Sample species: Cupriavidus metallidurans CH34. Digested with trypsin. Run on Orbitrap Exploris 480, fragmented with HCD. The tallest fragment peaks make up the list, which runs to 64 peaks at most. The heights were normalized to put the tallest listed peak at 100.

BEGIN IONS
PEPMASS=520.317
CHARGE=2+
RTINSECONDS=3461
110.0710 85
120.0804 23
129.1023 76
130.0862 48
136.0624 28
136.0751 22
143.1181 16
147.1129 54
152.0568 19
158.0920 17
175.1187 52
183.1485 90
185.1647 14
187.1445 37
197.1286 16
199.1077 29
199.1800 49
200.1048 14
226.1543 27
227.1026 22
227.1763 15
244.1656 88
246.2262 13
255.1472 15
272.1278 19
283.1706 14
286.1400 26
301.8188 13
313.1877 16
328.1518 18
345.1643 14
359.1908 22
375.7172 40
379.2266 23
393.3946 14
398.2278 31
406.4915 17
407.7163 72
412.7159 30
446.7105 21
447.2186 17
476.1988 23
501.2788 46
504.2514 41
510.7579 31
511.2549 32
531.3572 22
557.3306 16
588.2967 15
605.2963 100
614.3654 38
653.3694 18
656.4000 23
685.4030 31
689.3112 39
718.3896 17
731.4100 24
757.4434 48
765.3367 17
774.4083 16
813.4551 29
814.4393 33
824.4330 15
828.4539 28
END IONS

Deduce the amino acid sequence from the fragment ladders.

The precursor sits at m/z 520.317 with charge 2+, so the neutral mass is 1038.619 Da.

y series, reading in from the C-terminus, initial value water plus a proton (19.018):
y1 175.1187: +156.1009 = R
y 501.2788: +326.1601 = unidentified residues
y 614.3654: +113.0866 = L/I
y 685.4030: +71.0376 = A
y 813.4551: +128.0521 = Q
Subtracting the last y ion from MH+: 226.17 = possibly L/I + L/I

Sequence with mass gaps: (226.17 Da)QAL(326.1601 Da)R. L is written for L/I.

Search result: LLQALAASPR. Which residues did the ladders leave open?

The gap of 226.17 is LL, calculated 226.168.
The gap of 326.1601 is AASP, calculated 326.159.
Total: 1038.619 Da calculated, 1038.619 Da from the precursor.

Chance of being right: 99%
Ions assigned: 158.0920 [y1-NH3]; 175.1187 [y1]; 199.1800 [a2]; 227.1763 [b2]; 255.1472 [y2-NH3]; 398.2278 [y8-H2O^2]; 501.2788 [y5]; 614.3654 [y6]; 685.4030 [y7]; 813.4551 [y8]